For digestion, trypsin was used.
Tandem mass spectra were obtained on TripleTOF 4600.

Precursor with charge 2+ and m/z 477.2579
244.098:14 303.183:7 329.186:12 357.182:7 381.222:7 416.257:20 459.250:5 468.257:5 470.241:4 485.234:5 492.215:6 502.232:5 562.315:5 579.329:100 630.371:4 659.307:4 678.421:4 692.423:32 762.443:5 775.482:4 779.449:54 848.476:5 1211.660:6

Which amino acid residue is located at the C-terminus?
Arginine (R)

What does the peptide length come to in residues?
It contains 8 residues.

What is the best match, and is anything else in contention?
1. SSSLYLQR (confidence 99%)

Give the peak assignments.
y2 303.183, b4-H2O 357.182, y6-H2O++ 381.222, y3 416.257, precursor-H2O++ 468.257, y4 579.329, y6 779.449, y7-H2O 848.476

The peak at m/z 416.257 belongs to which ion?
At m/z 416.257: y3, corresponding to the last 3 residues (LQR), charge 1+.

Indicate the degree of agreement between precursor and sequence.
The theoretical m/z is 477.2562, which gives an error of +3.6 ppm.

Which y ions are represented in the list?
y2, y3, y4 and y6.

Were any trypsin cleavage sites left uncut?
It has none.